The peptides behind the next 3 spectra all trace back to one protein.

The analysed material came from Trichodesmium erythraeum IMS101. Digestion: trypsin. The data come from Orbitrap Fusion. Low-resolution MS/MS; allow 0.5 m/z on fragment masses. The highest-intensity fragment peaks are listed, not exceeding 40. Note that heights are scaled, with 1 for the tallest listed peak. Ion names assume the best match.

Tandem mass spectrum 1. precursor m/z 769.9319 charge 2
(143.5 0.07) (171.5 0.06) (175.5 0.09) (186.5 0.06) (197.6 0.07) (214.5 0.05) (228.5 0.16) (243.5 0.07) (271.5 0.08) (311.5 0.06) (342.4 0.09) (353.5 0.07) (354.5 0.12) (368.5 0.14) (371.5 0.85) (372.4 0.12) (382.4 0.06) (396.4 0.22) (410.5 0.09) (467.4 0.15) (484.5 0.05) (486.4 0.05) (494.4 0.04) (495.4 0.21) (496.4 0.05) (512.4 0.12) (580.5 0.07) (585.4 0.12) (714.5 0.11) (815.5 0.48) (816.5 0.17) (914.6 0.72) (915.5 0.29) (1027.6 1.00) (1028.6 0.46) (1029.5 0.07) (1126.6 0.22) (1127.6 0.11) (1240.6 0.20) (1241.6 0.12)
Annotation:
* 371.5 = y3 +PVR
* 486.4 = y4 +D
* 585.4 = y5 +V
* 714.5 = y6 +E
* 815.5 = y7 +T
* 914.6 = y8 +V
* 1027.6 = y9 +I
* 1126.6 = y10 +V
* 1240.6 = y11 +N
* 512.4 = b6
* 396.4 = b5-NH3
* 494.4 = b6-H2O
* 495.4 = b6-NH3
* 484.5 = a6
* 372.4 = y3 M+1
* 496.4 = b6-NH3 M+1
* 816.5 = y7 M+1
* 915.5 = y8 M+1
* 1028.6 = y9 M+1
* 1127.6 = y10 M+1
* 1241.6 = y11 M+1
Peptide: GLGANVIVTEVDPVR
Match confidence: 0.99

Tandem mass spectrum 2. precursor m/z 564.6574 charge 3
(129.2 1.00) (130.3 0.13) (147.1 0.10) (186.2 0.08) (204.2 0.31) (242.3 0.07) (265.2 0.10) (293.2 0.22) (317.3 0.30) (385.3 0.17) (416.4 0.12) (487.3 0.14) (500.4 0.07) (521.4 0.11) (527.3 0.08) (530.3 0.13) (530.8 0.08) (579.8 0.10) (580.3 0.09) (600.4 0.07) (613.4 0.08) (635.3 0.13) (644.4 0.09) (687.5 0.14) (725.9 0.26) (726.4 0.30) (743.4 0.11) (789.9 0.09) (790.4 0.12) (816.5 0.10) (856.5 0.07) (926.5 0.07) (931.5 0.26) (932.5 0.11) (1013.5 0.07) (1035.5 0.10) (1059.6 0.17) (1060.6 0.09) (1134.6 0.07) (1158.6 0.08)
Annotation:
* 147.1 = y1 +K
* 204.2 = y2 +G
* 416.4 = y4 +VL
* 487.3 = y5 +A
* 600.4 = y6 +L
* 687.5 = y7 +S
* 816.5 = y8 +E
* 931.5 = y9 +D
* 1059.6 = y10 +K
* 530.3 = y10²⁺
* 1158.6 = y11 +V
* 579.8 = y11²⁺
* 644.4 = y12²⁺ +E
* 726.4 = y13²⁺ +Y
* 790.4 = y14²⁺ +K
* 527.3 = y14³⁺
* 242.3 = b2 +IK
* 293.2 = b7³⁺
* 129.2 = y1-H2O
* 186.2 = y2-H2O
* 635.3 = y12-H2O²⁺
* 317.3 = y3 or b5²⁺
* 932.5 = y9 M+1
* 1060.6 = y10 M+1
Peptide: IKYEVKDESLAVLGK
Match confidence: 0.99

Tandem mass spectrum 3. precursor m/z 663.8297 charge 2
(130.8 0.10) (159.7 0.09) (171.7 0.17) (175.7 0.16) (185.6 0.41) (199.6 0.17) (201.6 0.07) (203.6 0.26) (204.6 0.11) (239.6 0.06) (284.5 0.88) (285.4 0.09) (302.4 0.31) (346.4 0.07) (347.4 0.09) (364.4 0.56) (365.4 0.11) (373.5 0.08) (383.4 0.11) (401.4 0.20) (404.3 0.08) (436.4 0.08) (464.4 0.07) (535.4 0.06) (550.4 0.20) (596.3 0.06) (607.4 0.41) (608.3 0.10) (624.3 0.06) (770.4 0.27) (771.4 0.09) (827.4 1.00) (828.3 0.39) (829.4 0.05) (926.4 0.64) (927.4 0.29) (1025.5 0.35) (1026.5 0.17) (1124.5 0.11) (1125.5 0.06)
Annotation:
* 364.4 = y3 +C(+57.02)GK
* 550.4 = y4 +W
* 607.4 = y5 +G
* 770.4 = y6 +Y
* 827.4 = y7 +G
* 926.4 = y8 +V
* 1025.5 = y9 +V
* 1124.5 = y10 +V
* 302.4 = b3 +TTV
* 401.4 = b4 +V
* 346.4 = y3-H2O
* 347.4 = y3-NH3
* 383.4 = b4-H2O
* 373.5 = a4
* 365.4 = y3 M+1
* 608.3 = y5 M+1
* 771.4 = y6 M+1
* 828.3 = y7 M+1
* 927.4 = y8 M+1
* 1026.5 = y9 M+1
* 1125.5 = y10 M+1
Peptide: TTVVVGYGWC(+57.02)GK
Match confidence: 0.99

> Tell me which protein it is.
Adenosylhomocysteinase (ahcY, Q111K6).

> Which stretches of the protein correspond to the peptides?
IKYEVKDESLAVLGK (8-22), TTVVVGYGWCGK (216-227), GLGANVIVTEVDPVR (235-249).

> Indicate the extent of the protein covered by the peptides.
They cover 10% of the protein, 42 of its 425 residues.